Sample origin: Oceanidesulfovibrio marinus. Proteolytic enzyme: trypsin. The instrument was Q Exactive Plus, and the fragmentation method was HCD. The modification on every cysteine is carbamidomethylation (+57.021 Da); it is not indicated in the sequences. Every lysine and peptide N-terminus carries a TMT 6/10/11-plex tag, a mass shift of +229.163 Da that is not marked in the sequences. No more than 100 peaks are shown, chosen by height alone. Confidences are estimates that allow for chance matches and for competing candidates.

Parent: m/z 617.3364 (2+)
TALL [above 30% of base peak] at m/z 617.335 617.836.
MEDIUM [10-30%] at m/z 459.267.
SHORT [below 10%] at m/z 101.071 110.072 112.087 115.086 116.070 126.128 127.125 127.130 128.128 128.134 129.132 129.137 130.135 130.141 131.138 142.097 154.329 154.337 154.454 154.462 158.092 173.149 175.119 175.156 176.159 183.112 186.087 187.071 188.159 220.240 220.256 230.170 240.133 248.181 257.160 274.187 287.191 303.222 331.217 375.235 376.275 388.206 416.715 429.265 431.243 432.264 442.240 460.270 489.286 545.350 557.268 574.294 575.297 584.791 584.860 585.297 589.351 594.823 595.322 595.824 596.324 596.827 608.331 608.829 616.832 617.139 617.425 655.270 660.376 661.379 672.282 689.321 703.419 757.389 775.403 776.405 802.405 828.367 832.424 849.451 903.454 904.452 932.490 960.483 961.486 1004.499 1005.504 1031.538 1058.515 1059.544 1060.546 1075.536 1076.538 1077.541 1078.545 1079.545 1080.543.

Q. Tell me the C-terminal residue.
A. R, that is, arginine.

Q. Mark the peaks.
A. 175.119 y1 +R, 274.187 y2 +V, 459.267 y4 +GQ, 574.294 y5 +D, 689.321 y6 +D, 802.405 y7 +L, 903.454 y8 +T, 331.217 b1 +T, 432.264 b2 +T, 545.350 b3 +L, 660.376 b4 +D, 775.403 b5 +D, 832.424 b6 +G, 960.483 b7 +Q, 1059.544 b8 +V, 158.092 y1-NH3, 257.160 y2-NH3, 442.240 y4-NH3, 557.268 y5-NH3, 757.389 b5-H2O, 303.222 a1, 932.490 a7, 608.331 precursor-H2O 2+, 617.335 precursor 2+, 186.087 internal GQ, 101.071 imm(Q), 112.087 imm(R-NH3), 230.170 intact tag, 126.128 reporter, 127.125 reporter, 127.130 reporter, 128.128 reporter, 128.134 reporter, 129.132 reporter, 129.137 reporter, 130.135 reporter, 130.141 reporter, 131.138 reporter, 460.270 y4 iso1, 575.297 y5 iso1, 608.829 precursor-H2O 2+ iso1, 617.836 precursor 2+ iso1, 661.379 b4 iso1, 776.405 b5 iso1, 904.452 y8 iso1, 961.486 b7 iso1, 1060.546 b8 iso1

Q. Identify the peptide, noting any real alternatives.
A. TTLDDGQVR
Confidence in the match: very high
Lower-ranked matches: none close